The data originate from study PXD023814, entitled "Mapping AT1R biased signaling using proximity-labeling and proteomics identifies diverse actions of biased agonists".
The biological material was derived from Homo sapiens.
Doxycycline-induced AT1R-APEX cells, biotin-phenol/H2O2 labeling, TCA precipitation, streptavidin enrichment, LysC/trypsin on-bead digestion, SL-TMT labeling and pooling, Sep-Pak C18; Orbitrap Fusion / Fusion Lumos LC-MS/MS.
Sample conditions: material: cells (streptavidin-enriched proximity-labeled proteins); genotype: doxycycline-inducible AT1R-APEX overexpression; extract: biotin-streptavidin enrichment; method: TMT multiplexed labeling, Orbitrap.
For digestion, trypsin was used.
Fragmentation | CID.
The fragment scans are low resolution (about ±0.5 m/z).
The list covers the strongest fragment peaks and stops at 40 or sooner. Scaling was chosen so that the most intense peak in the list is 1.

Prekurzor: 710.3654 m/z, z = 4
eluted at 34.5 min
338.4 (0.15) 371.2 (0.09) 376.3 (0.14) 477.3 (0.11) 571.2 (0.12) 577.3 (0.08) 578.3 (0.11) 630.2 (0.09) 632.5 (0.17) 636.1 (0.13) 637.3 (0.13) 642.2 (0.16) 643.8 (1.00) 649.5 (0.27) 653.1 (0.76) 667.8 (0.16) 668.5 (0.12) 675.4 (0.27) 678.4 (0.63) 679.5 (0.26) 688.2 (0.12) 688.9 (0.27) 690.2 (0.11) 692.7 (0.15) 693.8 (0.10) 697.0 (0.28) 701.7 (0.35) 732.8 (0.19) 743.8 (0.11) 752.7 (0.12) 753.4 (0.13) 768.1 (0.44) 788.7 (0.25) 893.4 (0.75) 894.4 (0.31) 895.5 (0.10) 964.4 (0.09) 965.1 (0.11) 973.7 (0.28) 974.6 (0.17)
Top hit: (+229.16)-SLFTSQPSGEAEAPQTTDSPTTK(+229.16)
Probability: 0.99
Calculated monoisotopic mass: 2837.4336 Da | Explained intensity: 52% | Bonds covered: 10 of 22 | Protein: Inactive tyrosine-protein kinase PEAK1 (PEAK1, Q9H792) | Precursor neutral mass: 2837.432 Da
Peak annotations:
y10++	653.1
b6	893.4
b4	678.4
b13++	768.1
b6 M+1	894.4
y17++	973.7
y4	675.4
b4 M+1	679.5
y13++	788.7
b11++	667.8
y4++	338.4
y1	376.3
y12++	753.4
y3	578.3
y2	477.3
b3	577.3